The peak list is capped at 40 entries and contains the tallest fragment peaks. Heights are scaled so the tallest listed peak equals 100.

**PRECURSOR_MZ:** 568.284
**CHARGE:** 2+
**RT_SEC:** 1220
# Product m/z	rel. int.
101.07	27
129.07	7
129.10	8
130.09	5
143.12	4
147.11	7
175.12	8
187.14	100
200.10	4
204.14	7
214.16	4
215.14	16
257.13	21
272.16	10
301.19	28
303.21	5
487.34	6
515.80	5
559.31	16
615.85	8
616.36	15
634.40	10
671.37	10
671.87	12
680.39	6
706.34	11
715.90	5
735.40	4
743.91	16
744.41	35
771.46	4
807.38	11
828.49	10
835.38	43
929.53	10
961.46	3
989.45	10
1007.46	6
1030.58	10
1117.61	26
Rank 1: SWRFEEPGK (0.99)
Mods: none | Molecular formula: C52H74N14O15 | Calculated mass: 1134.5458 Da | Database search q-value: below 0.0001 | From protein: Aldehyde:ferredoxin oxidoreductase, tungsten-containing (aor, Q72CV4) | Residues whose order the peaks leave open: S1-E5
Annotation: 129.10 (y1-18); 130.09 (y1-17); 147.11 (y1); 204.14 (y2); 301.19 (y3); 706.34 (b5); 807.38 (a6); 835.38 (b6); 961.46 (a8); 989.45 (b8)
Another precursor seems to contribute: TLGAQISTTGHFAIKR (3+), giving 175.12 (y1); 215.14 (b2); 272.16 (b3); 303.21 (y2); 487.34 (y4); 634.40 (y5); 671.37 (b7); 771.46 (y6); 828.49 (y7); 929.53 (y8); 1030.58 (y9); 1117.61 (y10)

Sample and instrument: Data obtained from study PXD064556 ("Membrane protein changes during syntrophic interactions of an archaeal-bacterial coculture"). The study covers Nitratidesulfovibrio vulgaris str. Hildenborough and Methanococcus maripaludis S2. The sample: material: whole cells; medium: CCMA medium, anaerobic, 37 °C; time: stationary phase. The peptides come from proteins digested with trypsin. Instrument: Orbitrap Exploris 480, HCD.